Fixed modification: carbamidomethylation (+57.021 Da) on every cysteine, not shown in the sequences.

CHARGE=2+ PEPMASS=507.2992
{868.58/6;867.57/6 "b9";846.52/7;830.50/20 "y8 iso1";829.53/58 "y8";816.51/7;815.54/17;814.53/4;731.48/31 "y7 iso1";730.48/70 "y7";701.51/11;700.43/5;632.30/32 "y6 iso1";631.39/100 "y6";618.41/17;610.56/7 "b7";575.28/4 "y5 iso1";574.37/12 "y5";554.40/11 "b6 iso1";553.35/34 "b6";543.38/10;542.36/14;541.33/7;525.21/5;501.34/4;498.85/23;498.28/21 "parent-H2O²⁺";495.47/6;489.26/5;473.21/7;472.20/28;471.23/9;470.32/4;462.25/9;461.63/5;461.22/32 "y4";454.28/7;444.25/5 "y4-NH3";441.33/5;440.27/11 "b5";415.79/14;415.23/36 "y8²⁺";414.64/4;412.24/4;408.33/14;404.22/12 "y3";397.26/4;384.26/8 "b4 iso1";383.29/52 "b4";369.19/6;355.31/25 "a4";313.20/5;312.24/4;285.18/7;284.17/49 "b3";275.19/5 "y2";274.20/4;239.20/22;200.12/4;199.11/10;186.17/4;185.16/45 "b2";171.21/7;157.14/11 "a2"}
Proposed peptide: LAVVGLGEQK (99%)
PTMs: none
Calculated mass: 1012.5917 Da
Mass error: -7.7 ppm
Backbone bonds with an ion: 8 of 9
Taxon: Prymnesium parvum
Precursor neutral mass: 1012.584 Da
Order not fixed by the main ion series: L1-A2

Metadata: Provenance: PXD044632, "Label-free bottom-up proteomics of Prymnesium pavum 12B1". Source species: Prymnesium parvum. Conditions of this sample: strain: 12B1; material: lyophilized cell pellet; extract: tryptic peptides (urea/SDS lysate). The peptides result from digestion with trypsin. Measured on Orbitrap Fusion (CID). Expect fragment mass errors of up to 0.5 m/z.